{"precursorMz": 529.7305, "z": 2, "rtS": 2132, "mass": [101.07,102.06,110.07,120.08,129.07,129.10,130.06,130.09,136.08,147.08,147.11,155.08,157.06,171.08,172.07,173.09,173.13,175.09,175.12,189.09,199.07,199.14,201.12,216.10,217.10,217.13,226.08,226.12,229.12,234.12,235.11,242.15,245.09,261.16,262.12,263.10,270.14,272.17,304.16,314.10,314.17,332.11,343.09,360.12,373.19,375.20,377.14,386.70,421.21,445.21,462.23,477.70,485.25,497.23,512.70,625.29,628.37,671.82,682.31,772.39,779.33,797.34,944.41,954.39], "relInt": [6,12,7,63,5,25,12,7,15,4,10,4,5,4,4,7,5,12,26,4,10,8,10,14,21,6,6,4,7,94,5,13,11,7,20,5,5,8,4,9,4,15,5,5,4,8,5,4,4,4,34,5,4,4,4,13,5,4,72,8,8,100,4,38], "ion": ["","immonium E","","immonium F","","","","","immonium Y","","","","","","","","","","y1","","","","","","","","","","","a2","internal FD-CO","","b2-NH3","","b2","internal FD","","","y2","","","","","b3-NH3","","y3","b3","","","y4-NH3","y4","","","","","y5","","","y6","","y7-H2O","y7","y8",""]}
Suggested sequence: NFDGYSAER
Assignment confidence: very strong
Stretches of unproven order: none

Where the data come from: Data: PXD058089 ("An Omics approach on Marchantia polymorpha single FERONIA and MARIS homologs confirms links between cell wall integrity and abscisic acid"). Sample origin: Marchantia polymorpha. Recorded for this sample: run type: fraction series; material: thallus with rhizoids; pooled conditions: Tak-1, Tak-2, Mpfer-1, Mpmri-1; extract: strong cation exchange fractionation; fraction: SCX fraction 6. Enzyme: trypsin. Fragment spectra were generated by HCD and measured on Q Exactive Plus.